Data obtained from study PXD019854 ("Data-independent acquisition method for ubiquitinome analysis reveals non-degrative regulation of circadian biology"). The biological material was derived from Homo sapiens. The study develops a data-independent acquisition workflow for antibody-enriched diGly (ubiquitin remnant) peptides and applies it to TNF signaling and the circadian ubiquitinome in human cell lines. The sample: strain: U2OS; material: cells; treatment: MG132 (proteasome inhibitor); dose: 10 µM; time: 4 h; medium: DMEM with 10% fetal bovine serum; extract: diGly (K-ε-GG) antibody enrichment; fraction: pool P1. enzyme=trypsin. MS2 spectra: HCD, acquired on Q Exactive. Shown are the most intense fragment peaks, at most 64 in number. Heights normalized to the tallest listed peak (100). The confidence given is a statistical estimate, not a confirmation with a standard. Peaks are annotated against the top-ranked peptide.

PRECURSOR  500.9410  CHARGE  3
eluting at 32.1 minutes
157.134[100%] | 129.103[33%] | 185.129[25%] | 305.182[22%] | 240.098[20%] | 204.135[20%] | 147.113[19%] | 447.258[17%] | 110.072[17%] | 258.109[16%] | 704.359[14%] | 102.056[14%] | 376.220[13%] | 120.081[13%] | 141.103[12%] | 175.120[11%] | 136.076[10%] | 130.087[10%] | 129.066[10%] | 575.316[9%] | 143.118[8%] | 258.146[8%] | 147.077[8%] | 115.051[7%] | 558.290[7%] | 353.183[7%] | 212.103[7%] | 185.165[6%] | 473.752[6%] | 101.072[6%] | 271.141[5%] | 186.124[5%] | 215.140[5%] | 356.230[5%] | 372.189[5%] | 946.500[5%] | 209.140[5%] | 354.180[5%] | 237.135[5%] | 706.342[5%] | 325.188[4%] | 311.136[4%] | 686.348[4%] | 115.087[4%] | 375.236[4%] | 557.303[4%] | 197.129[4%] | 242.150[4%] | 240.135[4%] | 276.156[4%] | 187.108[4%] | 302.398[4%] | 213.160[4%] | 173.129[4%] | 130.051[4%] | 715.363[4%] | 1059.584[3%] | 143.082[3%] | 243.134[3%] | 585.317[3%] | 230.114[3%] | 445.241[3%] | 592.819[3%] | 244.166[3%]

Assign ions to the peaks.
101.072 (immonium Q), 102.056 (immonium E), 115.087 (internal AA-28), 129.103 (y1-18), 130.087 (y1-17), 143.082 (internal AA), 147.113 (y1), 157.134 (a2), 185.129 (b2), 186.124 (y2-18), 187.108 (y2-17), 204.135 (y2), 212.103 (internal ATG-18), 215.140 (internal IE-28), 230.114 (internal ATG), 240.098 (internal EQ-18), 242.150 (internal QL), 243.134 (internal IE), 258.109 (internal EQ), 271.141 (internal QAA), 305.182 (y3), 354.180 (internal K(gg)E-18), 356.230 (internal LK(gg)), 372.189 (internal K(gg)E), 376.220 (y4), 447.258 (y5), 473.752 (y8^2), 557.303 (y6-18), 558.290 (y6-17), 575.316 (y6), 585.317 (y10-18^2), 686.348 (y7-18), 704.359 (y7), 946.500 (y8), 1059.584 (y9)

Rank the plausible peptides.
AIEQLK(gg)EQAATGK, probability 0.99

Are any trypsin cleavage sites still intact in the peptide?
No.

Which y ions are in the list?
y1, y2, y3, y4, y5, y6, y7, y8 and y9.

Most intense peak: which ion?
The ion a2 accounts for m/z 157.134: the first 2 residues (AI), charge 1+, minus CO.